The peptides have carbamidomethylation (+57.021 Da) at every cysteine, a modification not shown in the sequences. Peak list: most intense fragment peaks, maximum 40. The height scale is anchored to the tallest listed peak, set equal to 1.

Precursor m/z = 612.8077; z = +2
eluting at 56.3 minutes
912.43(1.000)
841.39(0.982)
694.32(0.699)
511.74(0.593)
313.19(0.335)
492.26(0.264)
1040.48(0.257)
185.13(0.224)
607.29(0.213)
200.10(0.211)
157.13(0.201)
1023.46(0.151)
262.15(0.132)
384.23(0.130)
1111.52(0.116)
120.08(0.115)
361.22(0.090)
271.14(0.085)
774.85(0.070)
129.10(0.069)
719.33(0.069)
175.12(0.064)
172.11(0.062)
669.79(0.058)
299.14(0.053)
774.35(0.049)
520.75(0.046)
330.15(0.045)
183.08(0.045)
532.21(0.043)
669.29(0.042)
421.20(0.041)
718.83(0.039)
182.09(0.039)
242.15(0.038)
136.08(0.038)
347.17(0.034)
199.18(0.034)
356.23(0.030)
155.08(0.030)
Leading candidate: LAQAFSDMVSR
Match probability: 99%
Cleavages seen: 10 of 10; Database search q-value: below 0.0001; Neutral mass: 1223.601 Da; Stretches of unproven order: none
Peak labels:
175.12 → y1+
262.15 → y2+
361.22 → y3+
492.26 → y4+
607.29 → y5+
694.32 → y6+
841.39 → y7+
421.20 → y7++
912.43 → y8+
1040.48 → y9+
520.75 → y9++
1111.52 → y10+
185.13 → b2+
313.19 → b3+
384.23 → b4+
1023.46 → y9-NH3+
511.74 → y9-H2O++
157.13 → a2+
356.23 → a4+
172.11 → int. AQ-CO
200.10 → int. AQ
271.14 → int. AQA
347.17 → int. QAF
120.08 → immonium F

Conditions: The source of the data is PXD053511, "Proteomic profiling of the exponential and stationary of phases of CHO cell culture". The sample derives from Cricetulus griseus. Recorded for this sample: strain: CHO-K1GS (non-antibody producing); material: cell pellet; medium: CD FortiCHO with 4 mM L-glutamine; treatment: cycloheximide before harvest; dose: 100 µg/ml for 5 min; time: 96 h (exponential phase). Proteins were digested with trypsin. Instrument: Orbitrap Eclipse (fragmentation by HCD).